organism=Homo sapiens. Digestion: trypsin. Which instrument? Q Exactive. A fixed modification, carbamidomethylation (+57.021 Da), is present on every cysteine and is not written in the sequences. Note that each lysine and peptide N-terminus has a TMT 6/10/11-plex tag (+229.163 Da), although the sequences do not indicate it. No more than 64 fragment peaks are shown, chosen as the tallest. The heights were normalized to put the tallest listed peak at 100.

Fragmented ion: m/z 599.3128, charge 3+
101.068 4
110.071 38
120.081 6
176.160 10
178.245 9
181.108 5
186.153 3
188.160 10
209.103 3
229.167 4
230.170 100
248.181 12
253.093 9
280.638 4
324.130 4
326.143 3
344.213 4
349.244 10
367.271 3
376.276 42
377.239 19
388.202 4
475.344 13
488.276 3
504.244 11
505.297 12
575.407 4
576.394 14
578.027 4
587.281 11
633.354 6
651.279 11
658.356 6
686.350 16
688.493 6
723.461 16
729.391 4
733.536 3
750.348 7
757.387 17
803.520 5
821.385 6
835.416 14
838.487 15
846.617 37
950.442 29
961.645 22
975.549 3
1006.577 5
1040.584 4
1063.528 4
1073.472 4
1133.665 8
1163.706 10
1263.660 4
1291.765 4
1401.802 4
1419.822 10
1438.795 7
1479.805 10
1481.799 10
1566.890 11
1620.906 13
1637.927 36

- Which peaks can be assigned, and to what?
  110.07 [Imm-H], 120.08 [Imm-F], 230.17 [cleaved tag], 324.13 [int AHD], 344.21 [b1], 376.28 [y1], 475.34 [y2], 488.28 [y6^2], 504.24 [b2], 576.39 [y3], 587.28 [b3-CH4SO], 651.28 [b3], 686.35 [b4-CH4SO], 723.46 [y4], 750.35 [b4], 757.39 [b5-CH4SO], 821.39 [b5], 838.49 [y5], 975.55 [y6], 1073.47 [b7]

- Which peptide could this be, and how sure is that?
  NCM[+15.9949]VAHDFTVK
Posterior probability: 99%

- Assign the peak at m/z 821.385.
  The m/z 821.385 peak is b5, meaning the first 5 residues (NCMVA), charge 1+.

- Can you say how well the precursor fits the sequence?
  m/z calculated: 599.3127. Resulting error: +0.2 ppm.

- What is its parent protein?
  Insulin receptor (INSR, P06213), residues 1164 to 1174.

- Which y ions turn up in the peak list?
  y1, y2, y3, y4, y5 and y6.